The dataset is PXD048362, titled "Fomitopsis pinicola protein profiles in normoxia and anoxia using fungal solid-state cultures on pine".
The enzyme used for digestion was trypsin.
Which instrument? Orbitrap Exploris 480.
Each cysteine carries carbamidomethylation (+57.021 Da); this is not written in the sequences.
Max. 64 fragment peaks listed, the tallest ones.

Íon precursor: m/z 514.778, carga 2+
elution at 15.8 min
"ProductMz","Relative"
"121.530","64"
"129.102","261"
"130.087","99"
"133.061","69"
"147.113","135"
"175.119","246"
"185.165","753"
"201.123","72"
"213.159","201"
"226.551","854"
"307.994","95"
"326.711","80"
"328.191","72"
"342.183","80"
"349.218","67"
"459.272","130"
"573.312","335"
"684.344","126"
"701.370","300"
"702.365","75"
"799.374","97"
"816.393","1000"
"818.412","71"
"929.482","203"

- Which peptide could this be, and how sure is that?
  VLDQNGQVR
Estimated confidence: 99%

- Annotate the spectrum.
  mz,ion
816.39,y7
185.17,a2
573.31,y5
701.37,y6
175.12,y1
929.48,y8
213.16,b2
459.27,y4
684.34,y6-NH3
799.37,y7-NH3
328.19,b3

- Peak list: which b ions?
  b2 and b3.

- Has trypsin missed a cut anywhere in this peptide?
  No.

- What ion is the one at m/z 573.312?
  The ion y5 accounts for m/z 573.312: the last 5 residues (NGQVR), charge 1+.